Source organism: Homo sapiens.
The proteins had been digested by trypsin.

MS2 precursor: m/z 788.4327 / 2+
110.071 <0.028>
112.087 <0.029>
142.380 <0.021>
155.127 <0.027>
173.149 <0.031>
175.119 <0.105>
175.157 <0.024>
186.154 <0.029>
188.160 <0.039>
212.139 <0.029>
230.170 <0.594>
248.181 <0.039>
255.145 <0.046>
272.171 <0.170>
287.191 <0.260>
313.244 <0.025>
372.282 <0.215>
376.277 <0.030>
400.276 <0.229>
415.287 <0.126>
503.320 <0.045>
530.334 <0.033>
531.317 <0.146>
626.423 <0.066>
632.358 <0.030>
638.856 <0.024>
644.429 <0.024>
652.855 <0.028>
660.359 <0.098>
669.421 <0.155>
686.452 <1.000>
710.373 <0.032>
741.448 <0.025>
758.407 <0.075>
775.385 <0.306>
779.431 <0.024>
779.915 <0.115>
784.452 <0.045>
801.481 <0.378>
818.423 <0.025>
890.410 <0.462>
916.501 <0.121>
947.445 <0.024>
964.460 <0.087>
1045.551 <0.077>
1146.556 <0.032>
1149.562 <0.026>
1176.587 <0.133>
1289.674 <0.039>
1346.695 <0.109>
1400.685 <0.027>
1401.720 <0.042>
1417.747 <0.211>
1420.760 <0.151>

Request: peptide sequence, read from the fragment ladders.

The precursor, m/z 788.4327 with charge state 2+, has neutral mass 1574.851 Da.

y series (read from the C-terminus; start 19.018, water plus a proton):
y1 175.119: +156.101 = R
y2 272.171: +97.052 = P
y4 686.452: +414.281 = a gap, perhaps G + K(+229.16)
y5 801.481: +115.029 = D
y6 916.501: +115.020 = D
y7 1045.551: +129.050 = E
y8 1176.587: +131.036 = M
y9 1289.674: +113.087 = L/I
Step from the final y ion to the whole peptide (MH+): 286.18 = G with the terminal +229.16

The b-ion series, read from the N-terminus, with a start of 1.007 (one proton):
b1 287.191: +286.184 = G with the terminal +229.16
b2 400.276: +113.085 = L/I
b3 531.317: +131.041 = M
b4 660.359: +129.042 = E
b5 775.385: +115.026 = D
b6 890.410: +115.025 = D

Putting the steps together: (+229.16)-GLMEDD(414.281 Da)PR. This is not a full sequence. L stands for leucine or isoleucine, which have the same mass.

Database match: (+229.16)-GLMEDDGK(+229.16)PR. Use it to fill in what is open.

Gap 414.281 -> GK(+229.16) (414.279)
Its calculated mass is 1574.849 Da, and the precursor gives 1574.851.

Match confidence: 0.99
Fragment ions: 175.119: y1+ | 272.171: y2+ | 686.452: y4+ | 801.481: y5+ | 916.501: y6+ | 1045.551: y7+ | 1176.587: y8+ | 1289.674: y9+ | 287.191: b1+ | 400.276: b2+ | 531.317: b3+ | 660.359: b4+ | 775.385: b5+ | 890.410: b6+ | 652.855: b8++ | 255.145: y2-NH3+ | 669.421: y4-NH3+ | 784.452: y5-NH3+ | 372.282: a2+ | 503.320: a3+ | 779.431: precursor-H2O++ | 779.915: precursor-NH3++ | 415.287: internal-GK(+229.16) | 112.087: R-NH3 immonium | 230.170: intact tag